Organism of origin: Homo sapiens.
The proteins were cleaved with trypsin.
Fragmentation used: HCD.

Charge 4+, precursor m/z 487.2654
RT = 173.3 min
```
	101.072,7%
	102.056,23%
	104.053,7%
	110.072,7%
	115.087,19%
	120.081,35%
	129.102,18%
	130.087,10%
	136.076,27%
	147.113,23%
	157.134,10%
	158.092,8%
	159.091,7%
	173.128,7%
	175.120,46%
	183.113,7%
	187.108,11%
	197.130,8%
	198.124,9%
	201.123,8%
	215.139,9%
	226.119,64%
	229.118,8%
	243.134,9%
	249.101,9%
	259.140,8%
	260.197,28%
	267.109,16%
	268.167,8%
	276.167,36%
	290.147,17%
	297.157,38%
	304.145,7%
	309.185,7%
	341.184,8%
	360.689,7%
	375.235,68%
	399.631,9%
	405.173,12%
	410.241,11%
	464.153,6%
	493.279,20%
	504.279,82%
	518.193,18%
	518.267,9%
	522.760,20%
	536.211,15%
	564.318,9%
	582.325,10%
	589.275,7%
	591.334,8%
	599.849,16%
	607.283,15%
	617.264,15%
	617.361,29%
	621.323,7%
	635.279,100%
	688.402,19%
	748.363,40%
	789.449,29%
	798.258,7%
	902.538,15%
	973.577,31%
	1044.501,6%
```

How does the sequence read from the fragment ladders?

The precursor ion (m/z 487.2654, charge 4+) has a neutral mass of 1945.032 Da.

The y ions, taken from the C-terminus, build up from water plus a proton (19.018):
y1 175.120: +156.102 = R
y2 276.167: +101.047 = T
y3 375.235: +99.068 = V
y4 504.279: +129.044 = E
y5 617.361: +113.082 = L/I
y6 688.402: +71.041 = A
y7 789.449: +101.047 = T
y8 902.538: +113.089 = L/I
y9 973.577: +71.039 = A
Subtracting the last y ion from MH+: 972.46 = an open gap

b ladder (N-terminus first), start = proton (1.007):
b2 267.109: +266.102 = possibly E + H
b ion 536.211: +269.102 = an open gap
b ion 635.279: +99.068 = V
b ion 748.363: +113.084 = L/I

Across the two ladders, b 748.363 to the complement of y 973.577: 225.11 = possibly P + Q

From these steps alone: <266.102><269.102>VL<225.11>ALTALEVTR. Any L could be I.

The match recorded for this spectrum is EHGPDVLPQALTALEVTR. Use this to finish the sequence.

The gap of 266.102 is EH, calculated 266.102.
The gap of 269.102 is GPD, calculated 269.101.
The gap of 225.11 is PQ, calculated 225.111.
Whole peptide: calculated 1945.027 Da, measured 1945.032.

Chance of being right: 99%
Peak identities:
101.07,imm. Q
102.06,a1
110.07,imm. H
158.09,y1-NH3
173.13,internal VT-CO
175.12,y1
183.11,internal VT-H2O
197.13,internal LT-H2O
198.12,internal PQ-CO
201.12,internal VT
215.14,internal LT
226.12,internal PQ
229.12,internal EV
243.13,internal LE
249.10,b2-H2O
259.14,y2-NH3
267.11,b2
276.17,y2
297.16,internal PQA
309.19,y5 2+
375.24,y3
410.24,internal LPQA
504.28,y4
522.76,b10 2+
536.21,b5
582.33,internal PQALTA
591.33,y11-NH3 2+
599.85,y11 2+
607.28,a6
617.26,b6-H2O
617.36,y5
635.28,b6
688.40,y6
748.36,b7
789.45,y7
902.54,y8
973.58,y9